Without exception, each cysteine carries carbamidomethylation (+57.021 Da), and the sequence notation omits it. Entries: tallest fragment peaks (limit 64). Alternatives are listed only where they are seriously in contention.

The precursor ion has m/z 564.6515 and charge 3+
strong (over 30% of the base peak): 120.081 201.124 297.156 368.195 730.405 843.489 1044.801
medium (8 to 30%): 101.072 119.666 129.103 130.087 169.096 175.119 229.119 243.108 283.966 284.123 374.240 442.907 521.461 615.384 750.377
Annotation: {"y3": 374.24, "y5": 615.38, "y6": 730.41, "y7": 843.49, "b2": 169.10, "b4": 368.20, "b8": 750.38, "y1-H2O": 129.10, "y1-NH3": 130.09, "int(PGE)": 284.12, "int(PAQ)": 297.16, "imm. Q": 101.07}
Peptide: APAQPGEVVLDIQNLK
ID confidence: 0.90
Elemental formula: C75H126N20O24 | Calculated mass: 1690.9254 Da | Share of listed intensity explained: 59% | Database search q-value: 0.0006 | Measured neutral mass: 1690.933 Da | Residues whose order the peaks leave open: A1-P2, A3-Q4, P5-V8, I12-Q13, N14-K16

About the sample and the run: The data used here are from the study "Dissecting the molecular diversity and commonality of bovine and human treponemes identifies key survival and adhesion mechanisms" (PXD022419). Experimental condition: material: cell pellet. The digestion used trypsin. The mass spectrometer was Q Exactive.